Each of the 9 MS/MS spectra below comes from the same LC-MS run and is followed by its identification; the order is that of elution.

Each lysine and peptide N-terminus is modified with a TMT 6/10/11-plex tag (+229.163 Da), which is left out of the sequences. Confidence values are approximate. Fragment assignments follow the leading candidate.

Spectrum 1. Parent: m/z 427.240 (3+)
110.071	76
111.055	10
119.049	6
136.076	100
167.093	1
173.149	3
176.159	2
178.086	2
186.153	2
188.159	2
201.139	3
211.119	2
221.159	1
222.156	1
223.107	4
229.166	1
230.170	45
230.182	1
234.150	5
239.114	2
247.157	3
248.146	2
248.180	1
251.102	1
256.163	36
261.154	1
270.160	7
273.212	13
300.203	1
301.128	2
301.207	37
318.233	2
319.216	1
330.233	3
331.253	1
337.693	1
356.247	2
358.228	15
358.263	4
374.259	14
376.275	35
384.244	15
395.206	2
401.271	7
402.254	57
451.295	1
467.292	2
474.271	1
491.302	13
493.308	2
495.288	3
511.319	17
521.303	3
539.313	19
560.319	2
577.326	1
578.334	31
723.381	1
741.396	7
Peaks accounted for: y1 376.275; y2 491.302; y3 578.334; y4 741.396; b1 301.207; b2 402.254; b3 539.313; b3²⁺ 270.160; b5²⁺ 395.206; y1-H2O 358.263; y2-NH3 474.271; y3-H2O 560.319; y4-H2O 723.381; b2-H2O 384.244; b3-H2O 521.303; b3-H2O²⁺ 261.154; a1 273.212; a2 374.259; a3 511.319; internal TH-CO 211.119; internal YS-CO 223.107; internal TH 239.114; internal YS 251.102; internal HY 301.128; immonium H 110.071; immonium Y 136.076; tag ion 230.170
Possible sequences: {"ATHYSDK": "99%"}
Modified residues: only the fixed ones
Monoisotopic mass: 1278.6974 Da

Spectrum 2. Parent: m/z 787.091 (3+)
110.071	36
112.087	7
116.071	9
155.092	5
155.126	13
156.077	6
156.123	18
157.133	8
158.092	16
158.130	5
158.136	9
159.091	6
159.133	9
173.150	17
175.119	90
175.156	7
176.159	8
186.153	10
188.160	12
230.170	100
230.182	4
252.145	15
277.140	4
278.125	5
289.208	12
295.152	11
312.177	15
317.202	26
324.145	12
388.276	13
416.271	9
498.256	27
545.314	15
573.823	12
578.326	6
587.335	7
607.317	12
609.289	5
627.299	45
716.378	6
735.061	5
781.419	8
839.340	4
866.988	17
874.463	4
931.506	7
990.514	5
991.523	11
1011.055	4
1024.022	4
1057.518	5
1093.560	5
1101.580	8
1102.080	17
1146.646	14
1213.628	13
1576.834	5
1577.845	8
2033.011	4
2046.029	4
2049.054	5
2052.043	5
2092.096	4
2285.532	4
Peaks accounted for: y1 175.119; y2 312.177; y3 498.256; y4 627.299; y7 1213.628; y7²⁺ 607.317; b1 317.202; b2 416.271; b3 545.314; b6 1146.646; b6²⁺ 573.823; b9²⁺ 866.988; b10²⁺ 931.506; y1-NH3 158.092; y2-NH3 295.152; y4-H2O 609.289; y6-NH3 839.340; a1 289.208; a2 388.276; prec-NH3³⁺ 781.419; internal WH 324.145; internal DKN 587.335; internal EDKN 716.378; immonium H 110.071; immonium R-NH3 112.087; immonium W 159.091; tag ion 230.170
Possible sequences: {"SVEKEDKNDEWHR": "99%"}
Modified residues: only the fixed ones
Monoisotopic mass: 2358.2537 Da

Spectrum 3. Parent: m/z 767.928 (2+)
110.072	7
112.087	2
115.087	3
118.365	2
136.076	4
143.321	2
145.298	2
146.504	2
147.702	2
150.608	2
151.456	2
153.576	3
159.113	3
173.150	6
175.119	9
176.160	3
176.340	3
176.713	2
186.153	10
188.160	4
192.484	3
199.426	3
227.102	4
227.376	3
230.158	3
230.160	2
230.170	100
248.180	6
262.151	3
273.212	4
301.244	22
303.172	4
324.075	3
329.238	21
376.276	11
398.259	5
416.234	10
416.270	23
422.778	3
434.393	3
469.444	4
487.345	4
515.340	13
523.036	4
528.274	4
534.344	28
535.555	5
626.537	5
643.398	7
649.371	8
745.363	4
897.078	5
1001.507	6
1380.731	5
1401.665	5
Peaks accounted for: y1 376.276; y3 534.344; y4 649.371; b1 329.238; b2 416.270; b3 515.340; b4 643.398; b7 1001.507; b2-H2O 398.259; a1 301.244; a3 487.345; tag ion 230.170
Possible sequences: {"VSVQNEDGTK": "99%"}
Modified residues: only the fixed ones
Monoisotopic mass: 1533.8404 Da

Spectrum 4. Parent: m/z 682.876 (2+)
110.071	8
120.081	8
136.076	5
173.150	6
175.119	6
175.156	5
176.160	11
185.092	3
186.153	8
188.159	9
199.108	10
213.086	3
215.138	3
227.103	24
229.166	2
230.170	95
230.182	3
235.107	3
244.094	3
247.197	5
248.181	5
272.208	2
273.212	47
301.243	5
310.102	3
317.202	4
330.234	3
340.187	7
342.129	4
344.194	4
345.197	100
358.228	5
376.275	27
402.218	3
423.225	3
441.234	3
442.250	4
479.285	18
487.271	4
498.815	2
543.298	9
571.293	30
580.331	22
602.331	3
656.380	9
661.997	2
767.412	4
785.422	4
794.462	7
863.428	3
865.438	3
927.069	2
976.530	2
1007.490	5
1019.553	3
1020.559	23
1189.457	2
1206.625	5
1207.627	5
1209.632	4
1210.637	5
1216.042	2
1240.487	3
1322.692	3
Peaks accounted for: y1 376.275; y2 479.285; y3 580.331; y5 794.462; y7 1020.559; b1 345.197; b2 442.250; b3 571.293; b5 785.422; b5-H2O 767.412; a1 317.202; a3 543.298; internal PEL 340.187; internal PELT 441.234; tag ion 230.170
Possible sequences: {"DPELTTCK": "99%"}
Modified residues: only the fixed ones
Monoisotopic mass: 1363.7423 Da

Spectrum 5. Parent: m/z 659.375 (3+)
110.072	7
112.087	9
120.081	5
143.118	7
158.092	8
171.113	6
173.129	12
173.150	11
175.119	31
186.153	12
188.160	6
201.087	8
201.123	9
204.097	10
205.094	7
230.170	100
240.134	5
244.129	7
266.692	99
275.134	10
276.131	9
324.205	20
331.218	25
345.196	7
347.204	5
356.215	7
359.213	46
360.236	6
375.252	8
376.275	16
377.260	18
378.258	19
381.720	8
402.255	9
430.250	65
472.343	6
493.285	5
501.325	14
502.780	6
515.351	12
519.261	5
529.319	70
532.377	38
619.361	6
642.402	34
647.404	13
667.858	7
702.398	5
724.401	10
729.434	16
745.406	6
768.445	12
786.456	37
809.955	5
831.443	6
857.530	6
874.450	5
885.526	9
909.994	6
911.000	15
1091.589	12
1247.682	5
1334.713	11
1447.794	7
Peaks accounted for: y1 175.119; y2 532.377; y2²⁺ 266.692; y3 647.404; y3²⁺ 324.205; y4²⁺ 381.720; y6²⁺ 502.780; y7 1091.589; y9 1247.682; y10 1334.713; y10²⁺ 667.858; y11 1447.794; y11²⁺ 724.401; b1 359.213; b2 430.250; b3 529.319; b4 642.402; b5 729.434; b6 786.456; b7 885.526; y1-NH3 158.092; y2-NH3 515.351; y4-NH3 745.406; y5-NH3 874.450; b6-H2O 768.445; a1 331.218; a2 402.255; a3 501.325; a7 857.530; internal AV-CO 143.118; internal AV 171.113; internal LS-CO 173.129; internal LS 201.123; internal SGV 244.129; immonium R-NH3 112.087; tag ion 230.170
Possible sequences: {"EAVLSGVSLEDDKR": "99%"}
Modified residues: only the fixed ones
Monoisotopic mass: 1975.0992 Da

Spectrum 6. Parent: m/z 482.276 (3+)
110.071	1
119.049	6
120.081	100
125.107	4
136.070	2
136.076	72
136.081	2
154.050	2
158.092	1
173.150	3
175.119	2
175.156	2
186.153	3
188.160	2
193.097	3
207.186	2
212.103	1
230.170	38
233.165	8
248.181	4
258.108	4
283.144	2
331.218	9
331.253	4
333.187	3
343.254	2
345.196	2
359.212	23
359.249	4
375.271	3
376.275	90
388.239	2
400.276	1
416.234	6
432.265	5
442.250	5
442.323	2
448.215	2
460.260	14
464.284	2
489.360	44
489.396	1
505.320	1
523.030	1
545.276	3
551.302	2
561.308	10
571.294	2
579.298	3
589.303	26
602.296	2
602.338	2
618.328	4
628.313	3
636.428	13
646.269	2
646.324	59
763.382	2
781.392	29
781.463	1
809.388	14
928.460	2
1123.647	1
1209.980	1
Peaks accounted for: y1 376.275; y2 489.360; y3 636.428; b1 359.212; b2 460.260; b3 589.303; b4 646.324; b5 809.388; y1-NH3 359.249; b2-H2O 442.250; b3-H2O 571.294; b4-H2O 628.313; a1 331.218; a2 432.265; a3 561.308; a4 618.328; a5 781.392; immonium F 120.081; immonium Y 136.076; tag ion 230.170
Possible sequences: {"ETEGYFIK": "99%"}
Modified residues: only the fixed ones
Monoisotopic mass: 1443.8015 Da

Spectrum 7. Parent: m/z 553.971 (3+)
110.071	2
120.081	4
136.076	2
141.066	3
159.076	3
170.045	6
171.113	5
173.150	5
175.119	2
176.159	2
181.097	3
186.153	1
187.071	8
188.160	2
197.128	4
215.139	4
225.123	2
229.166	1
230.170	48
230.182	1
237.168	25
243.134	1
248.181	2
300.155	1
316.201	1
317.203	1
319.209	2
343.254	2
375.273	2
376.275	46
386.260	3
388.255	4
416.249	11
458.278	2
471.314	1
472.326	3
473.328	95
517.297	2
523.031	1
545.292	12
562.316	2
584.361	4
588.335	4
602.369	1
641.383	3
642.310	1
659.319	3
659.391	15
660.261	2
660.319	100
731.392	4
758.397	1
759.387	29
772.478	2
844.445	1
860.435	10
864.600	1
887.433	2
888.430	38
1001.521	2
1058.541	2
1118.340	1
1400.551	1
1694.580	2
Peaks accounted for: y1 376.275; y2 473.328; y2²⁺ 237.168; y3 602.369; y4 659.391; y5 772.478; b1 416.249; b2 545.292; b3 660.319; b4 759.387; b5 888.430; b6 1001.521; b7 1058.541; y3-H2O 584.361; y4-H2O 641.383; b3-H2O 642.310; a1 388.255; a2 517.297; a4 731.392; a5 860.435; internal GE-CO 159.076; internal IG 171.113; internal GE 187.071; internal EI-CO 215.139; internal EI-H2O 225.123; internal EI 243.134; internal EIG 300.155; tag ion 230.170
Possible sequences: {"WEDVEIGEPK": "99%"}
Modified residues: only the fixed ones
Monoisotopic mass: 1658.8921 Da

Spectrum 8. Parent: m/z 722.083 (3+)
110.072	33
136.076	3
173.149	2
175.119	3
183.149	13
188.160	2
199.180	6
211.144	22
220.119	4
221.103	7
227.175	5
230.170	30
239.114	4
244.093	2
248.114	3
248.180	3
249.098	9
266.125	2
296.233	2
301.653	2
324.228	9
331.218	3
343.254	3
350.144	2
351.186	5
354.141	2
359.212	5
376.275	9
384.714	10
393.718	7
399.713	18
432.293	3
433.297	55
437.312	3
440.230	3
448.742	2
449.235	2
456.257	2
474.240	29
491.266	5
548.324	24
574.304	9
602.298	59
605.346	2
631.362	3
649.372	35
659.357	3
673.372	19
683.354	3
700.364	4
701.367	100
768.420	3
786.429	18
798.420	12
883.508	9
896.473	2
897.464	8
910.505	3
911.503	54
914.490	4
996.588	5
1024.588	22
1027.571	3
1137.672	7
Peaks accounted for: y1 376.275; y2 433.297; y3 548.324; y4 649.372; y5 786.429; y5²⁺ 393.718; y6 914.490; y7 1027.571; b1 359.212; b2 474.240; b3 602.298; b4 701.367; b5 798.420; b6 911.503; b7 1024.588; b8 1137.672; y4-H2O 631.362; y5-H2O 768.420; y5-H2O²⁺ 384.714; y6-H2O 896.473; y6-NH3 897.464; y6-H2O²⁺ 448.742; y6-NH3²⁺ 449.235; b4-H2O 683.354; a1 331.218; a3 574.304; a4 673.372; a6 883.508; a7 996.588; internal PL-CO 183.149; internal LI-CO 199.180; internal PL 211.144; internal HT-H2O 221.103; internal LI 227.175; internal HT 239.114; internal DQ 244.093; internal QH 266.125; internal PLI 324.228; internal HTD 354.141; internal PLII 437.312; immonium H 110.072; tag ion 230.170
Possible sequences: {"EDQVPLIIIQHTDGK": "99%"}
Modified residues: only the fixed ones
Monoisotopic mass: 2163.2305 Da

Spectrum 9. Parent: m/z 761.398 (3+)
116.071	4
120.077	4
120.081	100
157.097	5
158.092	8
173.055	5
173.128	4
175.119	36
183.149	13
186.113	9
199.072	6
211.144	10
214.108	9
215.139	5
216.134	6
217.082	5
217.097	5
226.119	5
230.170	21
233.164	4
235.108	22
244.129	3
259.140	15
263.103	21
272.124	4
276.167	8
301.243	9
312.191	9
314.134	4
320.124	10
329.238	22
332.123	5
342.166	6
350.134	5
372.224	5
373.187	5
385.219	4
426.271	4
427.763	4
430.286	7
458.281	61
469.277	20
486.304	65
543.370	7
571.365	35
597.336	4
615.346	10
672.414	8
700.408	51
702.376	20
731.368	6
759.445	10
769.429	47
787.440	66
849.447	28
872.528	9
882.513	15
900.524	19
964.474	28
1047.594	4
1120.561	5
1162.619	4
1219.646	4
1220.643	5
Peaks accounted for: y1 175.119; y2 276.167; y4 486.304; y5 615.346; y6 702.376; y7 849.447; y8 964.474; y10 1120.561; b1 329.238; b2 458.281; b3 571.365; b4 700.408; b5 787.440; b6 900.524; b7 1047.594; b8 1162.619; b9 1219.646; y1-NH3 158.092; y2-NH3 259.140; y3-NH3 372.224; y4-NH3 469.277; y5-H2O 597.336; b5-H2O 769.429; b6-H2O 882.513; a1 301.243; a2 430.286; a3 543.370; a4 672.414; a5 759.445; a6 872.528; internal GV 157.097; internal DG 173.055; internal PL-CO 183.149; internal ES-H2O 199.072; internal PL 211.144; internal LT 215.139; internal ES 217.082; internal FS-H2O 217.097; internal FS 235.108; internal FD 263.103; internal DGV 272.124; internal PLT 312.191; internal SEP 314.134; internal FDG 320.124; internal DFS-H2O 332.123; internal DFS 350.134; immonium F 120.081; tag ion 230.170; b9 isotope 1220.643
Possible sequences: {"VEIESLFDGVDFSEPLTR": "99%"}
Modified residues: only the fixed ones
Monoisotopic mass: 2281.1681 Da

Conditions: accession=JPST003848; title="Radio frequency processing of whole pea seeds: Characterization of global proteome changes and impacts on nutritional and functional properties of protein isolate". Taxon: Lathyrus oleraceus subsp. oleraceus. Protein digestion was performed with trypsin. Instrument: Q Exactive; fragmentation: HCD.